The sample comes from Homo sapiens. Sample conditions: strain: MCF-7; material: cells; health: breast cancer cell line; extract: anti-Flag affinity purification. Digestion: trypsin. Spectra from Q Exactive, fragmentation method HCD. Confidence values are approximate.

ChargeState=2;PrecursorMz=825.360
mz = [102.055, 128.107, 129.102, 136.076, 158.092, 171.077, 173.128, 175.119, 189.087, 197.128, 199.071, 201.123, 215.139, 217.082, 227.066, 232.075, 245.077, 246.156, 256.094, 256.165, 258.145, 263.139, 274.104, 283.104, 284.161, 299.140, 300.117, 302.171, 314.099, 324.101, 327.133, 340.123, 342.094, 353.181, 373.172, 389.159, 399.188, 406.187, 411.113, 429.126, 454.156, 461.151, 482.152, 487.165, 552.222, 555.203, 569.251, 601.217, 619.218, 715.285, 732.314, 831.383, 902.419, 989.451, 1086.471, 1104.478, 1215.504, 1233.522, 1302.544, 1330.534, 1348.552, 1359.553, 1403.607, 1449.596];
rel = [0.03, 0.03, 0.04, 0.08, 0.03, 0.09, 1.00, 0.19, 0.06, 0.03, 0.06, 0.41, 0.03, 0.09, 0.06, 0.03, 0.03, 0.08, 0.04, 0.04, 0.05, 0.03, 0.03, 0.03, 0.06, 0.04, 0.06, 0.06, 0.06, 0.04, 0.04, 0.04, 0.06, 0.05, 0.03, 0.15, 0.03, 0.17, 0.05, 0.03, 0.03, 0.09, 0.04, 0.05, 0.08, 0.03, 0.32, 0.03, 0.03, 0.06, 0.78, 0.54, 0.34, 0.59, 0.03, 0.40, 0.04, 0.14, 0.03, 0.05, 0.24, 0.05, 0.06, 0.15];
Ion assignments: E immonium = 102.055, Y immonium = 136.076, y1-NH3 = 158.092, a2 = 173.128, y1 = 175.119, int(TS[Formyl]-CO) = 189.087, int(LT-H2O) = 197.128, int(TS[Formyl]-H2O) = 199.071, b2 = 201.123, int(LT) = 215.139, int(TS[Formyl]) = 217.082, int(S[Formyl]E-H2O) = 227.066, int(C[Carbamidomethyl]A) = 232.075, int(S[Formyl]E) = 245.077, y2 = 246.156, int(DSA-H2O) = 256.094, int(SAV) = 258.145, int(VY) = 263.139, int(DSA) = 274.104, b3-H2O = 284.161, int(YY-CO) = 299.140, b3 = 302.171, int(YC[Carbamidomethyl]) = 324.101, int(YY) = 327.133, int(DSAV) = 373.172, y3-NH3 = 389.159, b4-H2O = 399.188, y3 = 406.187, int(TS[Formyl]ED) = 461.151, int(YYC[Carbamidomethyl]) = 487.165, y4-NH3 = 552.222, y4 = 569.251, y5-NH3 = 715.285, y5 = 732.314, y6 = 831.383, y7 = 902.419, y8 = 989.451, y9-H2O = 1086.471, y9 = 1104.478, y10-H2O = 1215.504, y10 = 1233.522, y11-H2O = 1330.534, y11 = 1348.552, y12 = 1449.596
Best match: SLTS[Formyl]EDSAVYYC[Carbamidomethyl]AR, 90%
Calculated mass: 1648.7039 Da; Intensity explained: 89%; Bond coverage: 12 of 13; Neutral mass: 1648.705 Da; Order not fixed by the main ion series: S1-L2